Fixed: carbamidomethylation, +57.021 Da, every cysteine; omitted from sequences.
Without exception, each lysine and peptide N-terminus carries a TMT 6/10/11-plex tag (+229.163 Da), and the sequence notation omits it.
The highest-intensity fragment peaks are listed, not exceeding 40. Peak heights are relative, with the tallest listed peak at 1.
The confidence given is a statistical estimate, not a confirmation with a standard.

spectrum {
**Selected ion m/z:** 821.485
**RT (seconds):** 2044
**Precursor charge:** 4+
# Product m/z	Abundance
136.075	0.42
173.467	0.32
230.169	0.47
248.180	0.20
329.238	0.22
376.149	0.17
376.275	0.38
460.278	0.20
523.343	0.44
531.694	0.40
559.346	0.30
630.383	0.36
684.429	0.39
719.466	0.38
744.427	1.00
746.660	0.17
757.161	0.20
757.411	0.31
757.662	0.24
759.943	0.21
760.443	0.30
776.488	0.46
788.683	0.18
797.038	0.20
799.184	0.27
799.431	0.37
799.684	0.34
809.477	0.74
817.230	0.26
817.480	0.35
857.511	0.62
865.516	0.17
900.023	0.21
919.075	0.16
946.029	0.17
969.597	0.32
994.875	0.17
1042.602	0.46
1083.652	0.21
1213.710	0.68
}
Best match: VMVANLPYDLTEDKLKELFK
Confidence: 0.99
Modified residues: only the fixed ones; Chemical formula: C141[13C]16H256N28[15N]4O40S; Intensity explained: 62%; Backbone bonds with an ion: 13 of 19; Protein: RRM domain-containing protein (CTHT_0034440, G0S6C7); Protein's organism: Chaetomium thermophilum
Interpreted peaks: 744.427 (b_5) | 809.477 (y_14(3+)) | 1213.710 (y_14(2+)) | 857.511 (b_6) | 230.169 (intact tag) | 523.343 (y_2) | 136.075 (Y immonium) | 531.694 (y_7(3+)) | 684.429 (y_11(3+)) | 376.275 (y_1) | 630.383 (b_4) | 817.480 (parent-17(4+) 13C) | 969.597 (y_10(2+)) | 559.346 (b_3) | 817.230 (parent-17(4+)) | 329.238 (b_1) | 1083.652 (y_12(2+)) | 797.038 (y_7(2+)) | 460.278 (b_2) | 376.149 (int(PYD)) | 919.075 (y_9(2+))

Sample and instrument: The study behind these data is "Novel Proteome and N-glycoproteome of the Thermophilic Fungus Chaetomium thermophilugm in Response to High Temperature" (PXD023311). Species: Thermochaetoides thermophila. Peptides were produced with trypsin as the protease. Acquired on Q Exactive Plus with HCD.